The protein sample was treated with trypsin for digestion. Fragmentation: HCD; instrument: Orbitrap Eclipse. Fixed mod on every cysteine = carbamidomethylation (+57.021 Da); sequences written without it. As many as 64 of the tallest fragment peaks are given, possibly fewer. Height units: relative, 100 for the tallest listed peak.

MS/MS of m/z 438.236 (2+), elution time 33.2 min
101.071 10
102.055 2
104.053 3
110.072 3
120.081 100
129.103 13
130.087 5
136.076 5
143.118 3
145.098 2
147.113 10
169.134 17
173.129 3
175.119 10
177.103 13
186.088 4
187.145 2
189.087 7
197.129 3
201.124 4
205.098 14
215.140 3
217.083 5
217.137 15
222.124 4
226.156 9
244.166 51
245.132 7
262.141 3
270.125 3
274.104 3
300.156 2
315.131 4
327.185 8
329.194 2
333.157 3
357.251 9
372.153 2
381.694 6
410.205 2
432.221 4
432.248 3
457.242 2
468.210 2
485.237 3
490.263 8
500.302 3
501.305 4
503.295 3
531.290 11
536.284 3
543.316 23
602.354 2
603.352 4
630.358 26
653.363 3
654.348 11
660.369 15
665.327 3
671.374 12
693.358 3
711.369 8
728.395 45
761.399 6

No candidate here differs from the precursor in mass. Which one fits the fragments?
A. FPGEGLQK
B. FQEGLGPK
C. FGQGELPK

C: FGQGELPK. Matched b and y ions by option: 3 for A, 3 for B and 8 for C.

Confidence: 99%
Identified fragments: 147.11 y1; 244.17 y2; 357.25 y3; 543.32 y5; 671.37 y6; 728.40 y7; 205.10 b2; 333.16 b3; 129.10 y1-H2O; 130.09 y1-NH3; 226.16 y2-H2O; 653.36 y6-H2O; 654.35 y6-NH3; 327.19 y6-H2O²⁺; 711.37 y7-NH3; 177.10 a2; 186.09 int GQ; 300.16 int GEL; 315.13 int QGE; 372.15 int GQGE; 101.07 imm Q; 102.06 imm E; 120.08 imm F